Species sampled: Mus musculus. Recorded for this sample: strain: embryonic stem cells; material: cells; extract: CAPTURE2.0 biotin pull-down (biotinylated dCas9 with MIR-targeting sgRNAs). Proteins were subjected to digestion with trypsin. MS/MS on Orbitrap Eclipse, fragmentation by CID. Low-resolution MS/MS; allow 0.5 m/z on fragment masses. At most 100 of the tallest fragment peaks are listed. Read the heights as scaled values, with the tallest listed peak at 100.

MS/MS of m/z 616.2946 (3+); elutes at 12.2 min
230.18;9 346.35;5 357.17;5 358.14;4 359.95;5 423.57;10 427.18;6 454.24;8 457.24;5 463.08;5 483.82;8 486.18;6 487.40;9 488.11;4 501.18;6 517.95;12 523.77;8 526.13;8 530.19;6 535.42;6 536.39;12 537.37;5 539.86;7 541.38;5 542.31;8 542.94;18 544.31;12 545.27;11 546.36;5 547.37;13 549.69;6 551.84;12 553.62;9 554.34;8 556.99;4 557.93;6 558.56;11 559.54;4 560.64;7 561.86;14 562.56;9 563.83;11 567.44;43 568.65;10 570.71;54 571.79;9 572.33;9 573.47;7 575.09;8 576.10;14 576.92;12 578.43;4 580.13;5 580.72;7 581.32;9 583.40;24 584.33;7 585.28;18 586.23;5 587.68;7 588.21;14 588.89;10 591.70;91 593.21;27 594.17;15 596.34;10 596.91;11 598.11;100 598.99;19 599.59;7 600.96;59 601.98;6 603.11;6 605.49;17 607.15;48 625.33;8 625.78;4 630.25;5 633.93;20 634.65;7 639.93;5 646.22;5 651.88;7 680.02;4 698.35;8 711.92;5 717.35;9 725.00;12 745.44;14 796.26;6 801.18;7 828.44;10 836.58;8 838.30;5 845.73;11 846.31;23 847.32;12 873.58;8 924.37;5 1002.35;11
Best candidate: [TMT6plex]-EQEEQEQEEQRR, probability 98%
PTMs: a TMT 6/10/11-plex tag on the N-terminus
Cleavages seen: 5 of 11
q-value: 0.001
Protein match: tRNA endonuclease ANKZF1 (Ankzf1, Q80UU1)
Organism: Mus musculus
Peak labels:
m/z 230.18: y_3(2+)
m/z 423.57: y_6(2+)
m/z 487.40: b_2
m/z 551.84: y_8(2+)
m/z 588.21: y_4 or a_3
m/z 717.35: y_5
m/z 745.44: b_4
m/z 1002.35: b_6